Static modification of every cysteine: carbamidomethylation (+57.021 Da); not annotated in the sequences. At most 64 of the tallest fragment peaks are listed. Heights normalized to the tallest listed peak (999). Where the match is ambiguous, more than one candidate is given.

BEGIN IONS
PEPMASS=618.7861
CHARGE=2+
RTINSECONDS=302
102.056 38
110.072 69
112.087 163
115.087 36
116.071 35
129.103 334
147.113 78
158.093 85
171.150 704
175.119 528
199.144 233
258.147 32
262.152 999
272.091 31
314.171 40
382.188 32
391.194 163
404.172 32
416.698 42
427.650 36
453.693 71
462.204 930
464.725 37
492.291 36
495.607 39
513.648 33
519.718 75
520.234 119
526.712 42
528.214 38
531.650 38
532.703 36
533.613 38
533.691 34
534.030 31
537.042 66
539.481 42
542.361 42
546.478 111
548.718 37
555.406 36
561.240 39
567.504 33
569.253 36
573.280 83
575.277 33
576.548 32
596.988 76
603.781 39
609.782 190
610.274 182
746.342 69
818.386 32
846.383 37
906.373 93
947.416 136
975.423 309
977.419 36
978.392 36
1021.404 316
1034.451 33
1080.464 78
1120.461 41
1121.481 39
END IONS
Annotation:
175.119 y1+ +R
262.152 y2+ +S
391.194 y3+ +E
520.234 y4+ +E
382.188 y6++ +SR
462.204 y7++ +C
519.718 y8++ +D
569.253 y9++ +V
199.144 b2+ +VV
314.171 b3+ +D
561.240 b5+ +CS
846.383 b7+ +RE
975.423 b8+ +E
158.093 y1-NH3+
746.342 y6-NH3+
906.373 y7-NH3+
453.693 y7-NH3++
1021.404 y8-NH3+
171.150 a2+
818.386 a7+
609.782 p-H2O++
610.274 p-NH3++
404.172 internal CSR
102.056 E immonium
112.087 R-NH3 immonium
Call: VVDCSREESR
How sure: high
Molecular formula: C47H81N17O20S
Theoretical neutral mass: 1235.5564 Da
Error: +1.0 ppm
Explained intensity: 72%
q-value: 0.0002
Protein match: High affinity cationic amino acid transporter 1 (Slc7a1, Q09143)
Measured neutral mass: 1235.558 Da
Residues whose order the peaks leave open: none

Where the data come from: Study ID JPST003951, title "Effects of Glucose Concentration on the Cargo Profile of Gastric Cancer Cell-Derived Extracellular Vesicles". Sample organism: Mus musculus. Sample conditions: strain: GAN-KP gastric cancer cells; material: extracellular vesicles from conditioned medium. Proteolysis: trypsin. What were the spectra measured on? Q Exactive.